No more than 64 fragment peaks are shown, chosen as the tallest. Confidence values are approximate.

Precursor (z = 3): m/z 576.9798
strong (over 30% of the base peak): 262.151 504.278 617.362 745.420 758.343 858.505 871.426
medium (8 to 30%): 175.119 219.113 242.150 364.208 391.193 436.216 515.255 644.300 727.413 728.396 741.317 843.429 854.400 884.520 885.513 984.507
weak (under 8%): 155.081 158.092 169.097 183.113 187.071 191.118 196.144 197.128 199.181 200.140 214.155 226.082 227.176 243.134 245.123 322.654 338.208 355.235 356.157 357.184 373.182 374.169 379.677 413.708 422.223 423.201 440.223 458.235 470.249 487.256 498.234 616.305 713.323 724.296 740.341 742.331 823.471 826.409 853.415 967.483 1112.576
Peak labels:
m/z 158.092: y1-NH3
m/z 175.119: y1
m/z 187.071: GE internal
m/z 199.181: LL-CO internal
m/z 214.155: LQ-CO internal
m/z 227.176: LL internal
m/z 242.150: LQ internal
m/z 243.134: LE internal
m/z 245.123: y2-NH3
m/z 262.151: y2
m/z 322.654: b6++
m/z 355.235: LLQ internal
m/z 357.184: b3
m/z 364.208: y6-H2O++
m/z 373.182: y3-H2O
m/z 374.169: y3-NH3
m/z 379.677: b7++
m/z 391.193: y3
m/z 436.216: b8++
m/z 440.223: b4-H2O
m/z 458.235: b4
m/z 487.256: y4-NH3
m/z 498.234: b5-NH3
m/z 504.278: y4
m/z 515.255: b5
m/z 616.305: a6
m/z 617.362: y5
m/z 644.300: b6
m/z 727.413: y6-H2O
m/z 728.396: y6-NH3
m/z 741.317: b7-NH3
m/z 745.420: y6
m/z 758.343: b7
m/z 843.429: a8
m/z 853.415: b8-H2O
m/z 854.400: b8-NH3
m/z 858.505: y7
m/z 871.426: b8
m/z 967.483: b9-NH3
m/z 984.507: b9
m/z 1112.576: b10
Top candidate: K[Carbamidomethyl]GNTGENLLQLLESR (prob. 40%) / [Carbamidomethyl]-KGNTGENLLQLLESR (prob. 30%)

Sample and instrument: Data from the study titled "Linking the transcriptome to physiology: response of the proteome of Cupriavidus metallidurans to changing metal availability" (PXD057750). Species of origin: Cupriavidus metallidurans CH34. Conditions of this sample: medium: Tris-buffered mineral salt medium with sodium gluconate. Proteins were cut into peptides with trypsin. Measured on Orbitrap Exploris 480 (HCD).